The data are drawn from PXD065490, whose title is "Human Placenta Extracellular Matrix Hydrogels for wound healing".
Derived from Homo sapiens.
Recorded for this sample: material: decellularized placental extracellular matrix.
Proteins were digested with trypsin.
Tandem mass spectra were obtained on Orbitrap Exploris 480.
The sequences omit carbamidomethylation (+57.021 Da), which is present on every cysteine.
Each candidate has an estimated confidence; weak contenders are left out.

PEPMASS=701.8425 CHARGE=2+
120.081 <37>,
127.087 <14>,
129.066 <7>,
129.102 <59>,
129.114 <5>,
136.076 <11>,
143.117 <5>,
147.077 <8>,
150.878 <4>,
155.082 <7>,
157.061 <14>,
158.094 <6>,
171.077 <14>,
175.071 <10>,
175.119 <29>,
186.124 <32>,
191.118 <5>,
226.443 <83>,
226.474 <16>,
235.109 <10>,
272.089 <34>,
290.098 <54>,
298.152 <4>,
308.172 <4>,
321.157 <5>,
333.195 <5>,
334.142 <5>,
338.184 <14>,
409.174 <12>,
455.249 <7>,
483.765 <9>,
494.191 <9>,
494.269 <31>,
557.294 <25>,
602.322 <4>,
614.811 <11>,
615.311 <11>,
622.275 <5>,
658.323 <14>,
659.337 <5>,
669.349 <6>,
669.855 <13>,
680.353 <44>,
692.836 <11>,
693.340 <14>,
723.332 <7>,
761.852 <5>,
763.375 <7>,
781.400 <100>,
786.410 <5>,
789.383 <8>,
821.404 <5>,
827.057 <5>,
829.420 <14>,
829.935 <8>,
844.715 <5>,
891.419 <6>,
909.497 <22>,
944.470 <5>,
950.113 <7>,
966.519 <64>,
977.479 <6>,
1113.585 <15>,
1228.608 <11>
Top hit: SSDFGKTWGVYR [0.99]
Mods: none; Formula: C64H91N17O19; Mass error: +1.9 ppm; Explained intensity: 65%; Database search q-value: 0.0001; Species: Homo sapiens; Precursor neutral mass: 1401.670 Da
Ions assigned: 175.12 -> y1, 338.18 -> y2, 494.27 -> y4, 680.35 -> y5, 781.40 -> y6, 909.50 -> y7, 455.25 -> y7++, 966.52 -> y8, 483.77 -> y8++, 1113.59 -> y9, 557.29 -> y9++, 1228.61 -> y10, 614.81 -> y10++, 658.32 -> y11++, 175.07 -> b2, 290.10 -> b3, 494.19 -> b5, 622.28 -> b6, 723.33 -> b7, 158.09 -> y1-NH3, 321.16 -> y2-NH3, 157.06 -> b2-H2O, 272.09 -> b3-H2O, 147.08 -> a2, 692.84 -> precursor-H2O++, 693.34 -> precursor-NH3++, 186.12 -> int GK, 333.20 -> int FGK, 120.08 -> imm(F), 129.11 -> imm(R), 136.08 -> imm(Y), 615.31 -> y10++ isotope